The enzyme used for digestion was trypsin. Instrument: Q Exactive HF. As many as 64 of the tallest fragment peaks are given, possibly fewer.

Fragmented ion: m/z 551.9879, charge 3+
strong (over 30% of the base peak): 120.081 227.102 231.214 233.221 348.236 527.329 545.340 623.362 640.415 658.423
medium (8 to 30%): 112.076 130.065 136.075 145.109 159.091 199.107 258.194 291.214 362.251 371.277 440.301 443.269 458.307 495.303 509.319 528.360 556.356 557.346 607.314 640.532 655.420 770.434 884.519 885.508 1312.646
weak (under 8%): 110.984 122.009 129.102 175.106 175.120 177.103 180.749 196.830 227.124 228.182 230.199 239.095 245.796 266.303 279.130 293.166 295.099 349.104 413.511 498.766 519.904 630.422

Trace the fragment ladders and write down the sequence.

Converting the precursor at m/z 551.9879 (3+) to neutral mass gives 1652.942 Da.

y ladder as read from the C-terminus, with water plus a proton (19.018) as the base:
y1 291.214: +272.196 = K(+144.10)
y2 348.236: +57.022 = G
y3 495.303: +147.067 = F
y 623.362: +128.059 = possibly Q, or A + G (order not shown)
y 770.434: +147.072 = F
Taking the last y ion from MH+ leaves 883.52 = a stretch of undetermined residues

b ladder from the N-terminus, baseline proton = 1.007:
b1 258.194: +257.187 = L/I with the terminal +144.10
b2 371.277: +113.083 = L/I
b3 458.307: +87.030 = S
b4 545.340: +87.033 = S
b5 658.423: +113.083 = L/I
b7 884.519: +226.096 = possibly E + P (order not shown)

That gives [iTRAQ4plex]-LLSSL(226.096 Da)F(128.059 Da)FGK[iTRAQ4plex]; these steps do not settle the rest. I and L are not distinguished.

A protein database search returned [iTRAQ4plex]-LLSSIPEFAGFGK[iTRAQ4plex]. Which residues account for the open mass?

226.096 Da is PE, whose residues add up to 226.095.
128.059 Da is AG, whose residues add up to 128.059.
The peptide's calculated mass is 1652.938 Da.

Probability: 99%
Labelled peaks:
120.08 → imm(F)
640.42 → b5-H2O
348.24 → y2
527.33 → b4-H2O
658.42 → b5
227.10 → internal PE
623.36 → y5
545.34 → b4
291.21 → y1
145.11 → tag ion
495.30 → y3
199.11 → internal PE-CO
884.52 → b7
770.43 → y6
258.19 → b1
371.28 → b2
458.31 → b3
440.30 → b3-H2O
498.77 → y8^2+
230.20 → a1